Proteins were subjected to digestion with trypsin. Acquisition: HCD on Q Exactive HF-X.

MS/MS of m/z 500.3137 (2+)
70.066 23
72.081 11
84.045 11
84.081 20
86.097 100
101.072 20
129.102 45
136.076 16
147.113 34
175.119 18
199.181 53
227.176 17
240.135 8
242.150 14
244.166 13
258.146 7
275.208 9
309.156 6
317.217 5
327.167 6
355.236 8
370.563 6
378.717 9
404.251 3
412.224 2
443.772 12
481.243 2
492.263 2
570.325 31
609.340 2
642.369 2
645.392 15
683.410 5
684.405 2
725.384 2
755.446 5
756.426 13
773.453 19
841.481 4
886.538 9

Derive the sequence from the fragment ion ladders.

Precursor m/z = 500.3137, charge = 2+, neutral mass = 998.613 Da.

y fragments, read from the C-terminus, starting with one water and one proton (19.018):
y1 147.113: +128.095 = K
y2 275.208: +128.095 = K
y3 404.251: +129.043 = E
y5 645.392: +241.141 = a mass that would fit L/I + Q
y6 773.453: +128.061 = Q
y7 886.538: +113.085 = L/I
The last y ion falls 113.08 short of MH+, which corresponds to L/I

Reading from the N-terminal end, the b series starts at a proton (1.007):
b2 227.176: +226.169 = tentatively L/I + L/I
b3 355.236: +128.060 = Q

These singly charged ions give only part of the sequence: LLQ[241.141]EKK. Mass does not tell L from I, so L stands for either.

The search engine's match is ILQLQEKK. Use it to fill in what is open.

LQ weighs 241.143, for the gap of 241.141.
Its calculated mass is 998.612 Da, and the precursor gives 998.613.

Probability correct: 0.99
Annotated peaks: {"imm. L/I": 86.097, "a2": 199.181, "y1-H2O": 129.102, "y1": 147.113, "imm. K-NH3": 84.081, "imm. Q": 101.072, "y6": 773.453, "b2": 227.176, "y5": 645.392, "internal LQ": 242.150, "y6-NH3": 756.426, "y7^2": 443.772, "imm. E-H2O": 84.045, "y6-NH3^2": 378.717, "y7": 886.538, "y2": 275.208, "b3": 355.236, "y4-NH3^2": 258.146, "y6-H2O": 755.446, "y3": 404.251}